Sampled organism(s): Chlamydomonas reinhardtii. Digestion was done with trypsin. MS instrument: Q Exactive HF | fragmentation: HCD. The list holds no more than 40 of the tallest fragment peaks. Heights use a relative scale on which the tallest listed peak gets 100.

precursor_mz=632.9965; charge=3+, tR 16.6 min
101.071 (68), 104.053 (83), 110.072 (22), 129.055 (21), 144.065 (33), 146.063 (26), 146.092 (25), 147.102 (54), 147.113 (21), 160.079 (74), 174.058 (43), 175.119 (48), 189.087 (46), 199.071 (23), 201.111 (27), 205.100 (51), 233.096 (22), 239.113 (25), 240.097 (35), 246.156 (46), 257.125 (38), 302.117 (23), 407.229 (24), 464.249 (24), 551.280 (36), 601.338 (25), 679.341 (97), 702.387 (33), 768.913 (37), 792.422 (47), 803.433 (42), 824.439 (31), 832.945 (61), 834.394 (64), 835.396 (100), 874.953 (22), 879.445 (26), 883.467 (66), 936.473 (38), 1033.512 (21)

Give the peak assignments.
y1 +R = 175.119; y5 = 601.338; y6 +T = 702.387; y7 +T = 803.433; y9 +TE = 1033.512; y13^2+ = 768.913; y14^2+ +Q = 832.945; y15^2+ +T = 883.467; b2 +MT = 233.096; y14-NH3^2+ = 824.439; y15-NH3^2+ = 874.953; a2 = 205.100; immonium Q = 101.071; immonium M = 104.053; immonium H = 110.072

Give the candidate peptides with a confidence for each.
MTQIRPHTETTNQALR
Confidence in the match: secure, 99%

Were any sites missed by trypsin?
Missed cleavages: none.

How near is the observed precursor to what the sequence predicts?
The calculated value is m/z 632.9951, and the resulting error is +2.2 ppm.

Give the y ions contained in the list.
y1, y5, y6, y7, y9, y13, y14 and y15.

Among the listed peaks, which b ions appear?
b2.